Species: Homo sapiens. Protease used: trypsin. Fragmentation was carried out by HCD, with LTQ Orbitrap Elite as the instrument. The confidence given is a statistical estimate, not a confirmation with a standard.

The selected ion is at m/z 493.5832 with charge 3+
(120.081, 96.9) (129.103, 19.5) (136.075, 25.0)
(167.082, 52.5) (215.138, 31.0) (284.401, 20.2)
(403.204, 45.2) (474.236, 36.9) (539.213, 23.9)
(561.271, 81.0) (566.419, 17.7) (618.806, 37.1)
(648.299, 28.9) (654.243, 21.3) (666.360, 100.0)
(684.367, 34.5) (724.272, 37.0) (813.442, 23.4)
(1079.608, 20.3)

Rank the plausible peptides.
EILRGDFSSANNR 99%

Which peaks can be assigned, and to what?
403.204 -> y3 | 474.236 -> y4 | 561.271 -> y5 | 648.299 -> y6 | 618.806 -> y11++ | 684.367 -> b6 | 666.360 -> b6-H2O | 215.138 -> a2 | 120.081 -> imm(F)